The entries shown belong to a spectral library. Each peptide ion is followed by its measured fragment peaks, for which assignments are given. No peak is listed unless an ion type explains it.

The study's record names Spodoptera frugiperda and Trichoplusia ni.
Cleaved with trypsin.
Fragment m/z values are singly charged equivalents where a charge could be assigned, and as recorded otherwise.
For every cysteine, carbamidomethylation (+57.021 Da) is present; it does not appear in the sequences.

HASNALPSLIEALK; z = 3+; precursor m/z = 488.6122
129.103:17 y1-H2O / 147.112:63 y1
157.097:15 int(PS-CO) / 185.092:36 int(PS)
209.104:140 b2 / 260.197:18 y2
280.165:25 int(LPS-H2O) / 298.176:65 int(LPS)
314.170:26 int(IEA) / 331.233:29 y3
344.156:26 int(ASNA) / 410.178:163 b4
453.221:101 a5 / 460.272:33 y4
463.204:26 b5-H2O / 481.216:999 b5
540.302:38 int(PSLIE) / 566.307:37 a6
573.359:63 y5 / 594.301:95 b6
611.342:97 int(PSLIEA) / 686.445:32 y6
773.468:119 y7 / 852.518:50 y8-H2O
870.530:912 y8
Estimated confidence: almost certain

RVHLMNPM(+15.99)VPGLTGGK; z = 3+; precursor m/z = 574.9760
129.102:73 y1-H2O / 130.085:13 y1-NH3
147.112:76 y1 / 245.097:133 int(PM(+15.99))
253.664:24 b4^2 / 261.156:25 y3
344.163:48 int(PM(+15.99)V) / 362.206:90 y4
367.200:41 b6-H2O^2 / 393.236:193 b3
478.329:13 a4 / 489.739:27 b8-NH3^2
490.238:29 b8-NH3^2 iso1 / 506.320:113 b4
532.312:65 y6 / 609.364:15 a5
611.351:19 y7-H2O / 629.362:964 y7
637.363:127 b5 / 723.413:27 a6
728.429:170 y8 / 751.404:999 b6
848.458:317 b7 / 875.474:29 y9
908.520:24 y10-CH4SO / 972.519:405 y10
995.493:290 b8 / 1094.557:19 b9
Estimated confidence: almost certain